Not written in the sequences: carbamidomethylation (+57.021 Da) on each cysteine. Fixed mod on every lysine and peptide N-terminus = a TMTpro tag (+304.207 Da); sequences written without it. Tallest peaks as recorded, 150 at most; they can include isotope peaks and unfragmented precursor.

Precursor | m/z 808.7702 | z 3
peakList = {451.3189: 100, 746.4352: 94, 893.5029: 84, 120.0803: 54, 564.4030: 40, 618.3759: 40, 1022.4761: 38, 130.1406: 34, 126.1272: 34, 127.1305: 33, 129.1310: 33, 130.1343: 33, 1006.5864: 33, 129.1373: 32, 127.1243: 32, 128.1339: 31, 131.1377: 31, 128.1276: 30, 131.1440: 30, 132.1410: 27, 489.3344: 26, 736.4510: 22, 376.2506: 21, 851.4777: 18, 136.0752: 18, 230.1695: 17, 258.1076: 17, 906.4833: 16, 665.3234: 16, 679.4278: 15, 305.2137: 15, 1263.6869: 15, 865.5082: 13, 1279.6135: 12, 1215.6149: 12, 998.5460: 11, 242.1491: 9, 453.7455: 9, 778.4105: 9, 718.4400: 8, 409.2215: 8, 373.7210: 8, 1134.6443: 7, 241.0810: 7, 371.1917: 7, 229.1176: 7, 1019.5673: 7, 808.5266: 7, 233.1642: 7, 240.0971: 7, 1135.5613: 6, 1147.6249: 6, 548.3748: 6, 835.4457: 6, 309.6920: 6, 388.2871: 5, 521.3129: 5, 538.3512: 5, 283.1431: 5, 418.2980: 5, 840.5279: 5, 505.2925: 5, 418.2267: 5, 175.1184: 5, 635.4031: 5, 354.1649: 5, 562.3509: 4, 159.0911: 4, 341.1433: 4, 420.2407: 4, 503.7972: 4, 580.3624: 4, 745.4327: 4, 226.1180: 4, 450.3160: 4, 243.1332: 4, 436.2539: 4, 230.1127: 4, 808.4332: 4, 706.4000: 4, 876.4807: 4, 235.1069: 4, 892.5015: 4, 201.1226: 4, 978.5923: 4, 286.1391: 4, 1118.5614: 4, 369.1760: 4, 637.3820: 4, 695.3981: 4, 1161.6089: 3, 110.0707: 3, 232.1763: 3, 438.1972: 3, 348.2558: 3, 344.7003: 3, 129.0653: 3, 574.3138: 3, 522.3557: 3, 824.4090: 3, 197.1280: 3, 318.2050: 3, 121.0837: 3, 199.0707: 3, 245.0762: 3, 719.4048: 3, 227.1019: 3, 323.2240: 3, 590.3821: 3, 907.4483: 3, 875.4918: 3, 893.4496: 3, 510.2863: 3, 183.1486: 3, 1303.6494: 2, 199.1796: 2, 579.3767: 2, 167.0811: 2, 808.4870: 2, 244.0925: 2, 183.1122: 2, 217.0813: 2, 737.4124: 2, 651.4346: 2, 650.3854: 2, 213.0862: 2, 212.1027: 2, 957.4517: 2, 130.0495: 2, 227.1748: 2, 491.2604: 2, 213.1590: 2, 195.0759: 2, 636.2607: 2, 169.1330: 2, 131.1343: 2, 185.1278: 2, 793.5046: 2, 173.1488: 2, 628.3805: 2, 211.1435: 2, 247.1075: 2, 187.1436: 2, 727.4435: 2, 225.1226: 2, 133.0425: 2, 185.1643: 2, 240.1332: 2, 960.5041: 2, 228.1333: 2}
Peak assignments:
* 451.3189 = y1
* 564.4030 = y2
* 679.4278 = y3
* 736.4510 = y4
* 851.4777 = y5
* 998.5460 = y6
* 1161.6089 = y7
* 376.2506 = b1
* 489.3344 = b2
* 618.3759 = b3
* 746.4352 = b4
* 893.5029 = b5
* 1006.5864 = b6
* 1134.6443 = b7
* 1263.6869 = b8
* 718.4400 = y4-H2O
* 491.2604 = y6-NH3^2
* 875.4918 = b5-H2O
* 876.4807 = b5-NH3
* 348.2558 = a1
* 590.3821 = a3
* 865.5082 = a5
* 978.5923 = a6
* 201.1226 = internal N[+0.9840]L-CO
* 225.1226 = internal LE-H2O
* 229.1176 = internal N[+0.9840]L
* 230.1127 = internal EQ-CO
* 240.0971 = internal EQ-H2O
* 242.1491 = internal LQ
* 243.1332 = internal LE
* 258.1076 = internal EQ
* 286.1391 = internal GN[+0.9840]L
* 371.1917 = internal LEQ
* 120.0803 = imm. F
* 136.0752 = imm. Y
* 305.2137 = whole tag
* 126.1272 = tag reporter
* 127.1243 = tag reporter
* 127.1305 = tag reporter
* 128.1276 = tag reporter
* 128.1339 = tag reporter
* 129.1310 = tag reporter
* 129.1373 = tag reporter
* 130.1343 = tag reporter
* 130.1406 = tag reporter
* 131.1343 = tag reporter
* 131.1377 = tag reporter
* 131.1440 = tag reporter
* 132.1410 = tag reporter
* 121.0837 = imm. F iso1
Peptide: ALEQFLQEYFDGN[+0.9840]LK
Estimated probability: 99%
Not ruled out: n/a
Elemental formula: C100[13C]14H172N20[15N]4O33
Mass error: +0.7 ppm
Explained intensity: 71%
Bond coverage: 14 of 14
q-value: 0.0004

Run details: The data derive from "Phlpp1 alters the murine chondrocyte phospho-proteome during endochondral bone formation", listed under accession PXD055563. The biological material was derived from Mus musculus. Sample details: material: chondrocytes; extract: total protein (unenriched); fraction: 09. Enzymatic digestion was performed using trypsin. The mass spectrometer was Orbitrap Fusion Lumos.